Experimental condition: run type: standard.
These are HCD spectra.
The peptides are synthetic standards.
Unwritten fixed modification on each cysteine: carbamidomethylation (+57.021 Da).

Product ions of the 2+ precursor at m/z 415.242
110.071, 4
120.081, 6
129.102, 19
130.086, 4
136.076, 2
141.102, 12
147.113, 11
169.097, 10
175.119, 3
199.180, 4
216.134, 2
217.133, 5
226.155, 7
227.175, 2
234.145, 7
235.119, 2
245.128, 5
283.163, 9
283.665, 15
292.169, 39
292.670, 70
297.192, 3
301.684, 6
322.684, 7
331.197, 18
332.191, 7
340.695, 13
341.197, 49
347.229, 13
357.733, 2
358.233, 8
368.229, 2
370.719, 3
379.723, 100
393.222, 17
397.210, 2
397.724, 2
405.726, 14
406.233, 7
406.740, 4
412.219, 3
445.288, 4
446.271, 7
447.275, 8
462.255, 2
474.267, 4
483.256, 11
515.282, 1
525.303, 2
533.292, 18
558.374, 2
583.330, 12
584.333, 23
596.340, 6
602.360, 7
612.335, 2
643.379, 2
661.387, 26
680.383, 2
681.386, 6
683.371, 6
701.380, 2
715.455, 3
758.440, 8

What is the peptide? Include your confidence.
APKADISK
Certainty: 99%

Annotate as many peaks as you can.
379.72	y7++
661.39	y6
129.10	y1-H2O
331.20	y6++
533.29	y5
347.23	y3
141.10	a2
483.26	b5
147.11	y1
169.10	b2
758.44	y7
406.23	parent-H2O++
322.68	y6-NH3++
234.15	y2
226.16	int PK
683.37	b7
596.34	b6
130.09	y1-NH3
412.22	int PKAD
370.72	y7-H2O++
297.19	b3
462.26	y4
612.34	int PKADIS
216.13	y2-H2O
525.30	int PKADI
643.38	y6-H2O
368.23	b4
515.28	y5-H2O

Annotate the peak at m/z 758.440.
Ion y7 is the peak at m/z 758.440: the last 7 residues (PKADISK), charge 1+.

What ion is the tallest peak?
It is y7++ at m/z 379.723: the last 7 residues (PKADISK), charge 2+.